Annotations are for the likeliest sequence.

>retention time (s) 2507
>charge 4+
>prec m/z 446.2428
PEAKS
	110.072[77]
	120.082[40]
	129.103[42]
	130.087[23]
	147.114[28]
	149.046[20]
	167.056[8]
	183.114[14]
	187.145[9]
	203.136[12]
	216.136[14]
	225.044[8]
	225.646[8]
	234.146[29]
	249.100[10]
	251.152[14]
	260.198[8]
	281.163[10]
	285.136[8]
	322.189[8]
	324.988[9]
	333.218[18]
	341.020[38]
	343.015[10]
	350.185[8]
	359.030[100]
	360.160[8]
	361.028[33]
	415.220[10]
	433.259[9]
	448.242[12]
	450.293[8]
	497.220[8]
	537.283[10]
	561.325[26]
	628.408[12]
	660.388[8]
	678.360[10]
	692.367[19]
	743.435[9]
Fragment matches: [(147.114, "y1"), (234.146, "y2"), (333.218, "y3"), (448.242, "y4"), (561.325, "y5"), (281.163, "y5²⁺"), (692.367, "y6"), (415.220, "y7²⁺"), (225.646, "b4²⁺"), (129.103, "y1-H2O"), (130.087, "y1-NH3"), (216.136, "y2-H2O"), (183.114, "b2-NH3"), (433.259, "b4-NH3"), (660.388, "b6-NH3"), (537.283, "b9-NH3²⁺"), (251.152, "internal-LH"), (322.189, "internal-ALH"), (360.160, "internal-MLD"), (497.220, "internal-HMLD"), (110.072, "H immonium"), (120.082, "F immonium")]
Possible sequences:
- KALHQVFEHMLDVSK: firm
Formula: C80H128N22O22S
Mass error: +7.1 ppm
Intensity explained: 58%
Order taken from the database: K1-H4, Q5-E8

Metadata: The origin of the sample is Homo sapiens. These are HCD spectra.